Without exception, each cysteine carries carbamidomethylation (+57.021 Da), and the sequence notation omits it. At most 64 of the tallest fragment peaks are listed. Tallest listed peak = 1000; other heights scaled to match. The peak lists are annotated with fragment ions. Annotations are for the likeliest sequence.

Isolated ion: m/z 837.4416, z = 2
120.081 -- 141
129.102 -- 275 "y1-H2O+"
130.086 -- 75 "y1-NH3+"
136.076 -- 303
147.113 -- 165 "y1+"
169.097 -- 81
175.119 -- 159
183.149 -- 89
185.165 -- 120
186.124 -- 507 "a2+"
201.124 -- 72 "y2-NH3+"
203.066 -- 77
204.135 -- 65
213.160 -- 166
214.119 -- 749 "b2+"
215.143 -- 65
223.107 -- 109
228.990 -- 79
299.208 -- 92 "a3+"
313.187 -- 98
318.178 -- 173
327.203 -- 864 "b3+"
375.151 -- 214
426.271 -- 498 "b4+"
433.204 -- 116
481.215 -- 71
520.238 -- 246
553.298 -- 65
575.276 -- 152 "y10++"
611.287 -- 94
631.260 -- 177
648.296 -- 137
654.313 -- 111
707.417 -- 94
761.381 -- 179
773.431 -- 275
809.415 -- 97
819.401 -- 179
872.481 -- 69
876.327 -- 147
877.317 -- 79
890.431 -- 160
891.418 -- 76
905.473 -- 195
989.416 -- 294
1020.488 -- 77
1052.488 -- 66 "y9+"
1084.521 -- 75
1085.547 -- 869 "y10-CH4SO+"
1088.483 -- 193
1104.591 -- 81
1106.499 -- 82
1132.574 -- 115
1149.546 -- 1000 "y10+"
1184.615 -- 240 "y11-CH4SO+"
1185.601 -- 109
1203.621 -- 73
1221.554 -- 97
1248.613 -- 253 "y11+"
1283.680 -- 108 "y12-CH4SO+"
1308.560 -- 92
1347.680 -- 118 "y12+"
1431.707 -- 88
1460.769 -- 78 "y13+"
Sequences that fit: {"NVLVVPSLEQM(ox)E(me)SAK": "speculative", "NVLVVPSLE(me)QM(ox)ESAK": "speculative"}
Too few site-determining ions to place the modification firmly.
Precursor neutral mass: 1672.869 Da

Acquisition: Recorded for this sample: organism: Metallosphaera javensis; material: whole cells; treatment: none (host monoculture). The protease used was trypsin. Precursors were fragmented using HCD; instrument: Orbitrap Exploris 480.